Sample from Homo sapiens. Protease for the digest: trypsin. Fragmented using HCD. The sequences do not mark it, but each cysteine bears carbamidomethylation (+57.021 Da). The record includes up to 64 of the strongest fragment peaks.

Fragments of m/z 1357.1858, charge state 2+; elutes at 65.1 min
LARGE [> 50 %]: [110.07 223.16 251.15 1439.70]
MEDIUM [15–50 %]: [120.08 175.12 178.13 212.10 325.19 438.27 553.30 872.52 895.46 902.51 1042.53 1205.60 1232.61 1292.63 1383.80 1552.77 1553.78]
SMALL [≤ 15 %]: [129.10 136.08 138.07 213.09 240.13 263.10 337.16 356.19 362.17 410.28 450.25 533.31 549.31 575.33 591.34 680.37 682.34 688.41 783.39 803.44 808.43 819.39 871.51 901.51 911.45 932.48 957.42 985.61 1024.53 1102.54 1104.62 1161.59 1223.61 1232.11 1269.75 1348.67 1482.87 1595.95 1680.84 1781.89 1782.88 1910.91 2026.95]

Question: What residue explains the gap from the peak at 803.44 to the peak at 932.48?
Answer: The interval measures 129.04 and matches glutamate (E), residue mass 129.04.

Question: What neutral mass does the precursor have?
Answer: The neutral mass is 2712.357 Da, from (m/z − 1.00728) × 2.

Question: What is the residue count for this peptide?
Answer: A total of 23 residues.

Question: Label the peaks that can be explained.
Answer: 175.12 y1, 533.31 y5, 680.37 y6, 808.43 y7, 895.46 y8, 1042.53 y9, 1205.60 y10, 1292.63 y11, 1439.70 y12, 1552.77 y13, 1680.84 y14, 1781.89 y15, 1232.11 y21^2, 251.15 b2, 575.33 b5, 688.41 b6, 803.44 b7, 932.48 b8, 1161.59 b10, 1223.61 y21-NH3^2, 223.16 a2, 1348.67 parent-NH3^2, 212.10 int PN, 325.19 int LPN, 438.27 int LPNL, 553.30 int PNLLD, 682.34 int PNLLDE, 110.07 imm H, 120.08 imm F, 136.08 imm Y, 1232.61 y21^2 iso1, 1553.78 y13 iso1, 1782.88 y15 iso1

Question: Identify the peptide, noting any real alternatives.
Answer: HLPNLLDETQIFSYFSQFGTVTR
How sure: almost certain, 99%

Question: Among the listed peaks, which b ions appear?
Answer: b2, b5, b6, b7, b8 and b10.

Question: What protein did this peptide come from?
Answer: MKI67 FHA domain-interacting nucleolar phosphoprotein (NIFK, Q9BYG3), residues 51 to 73.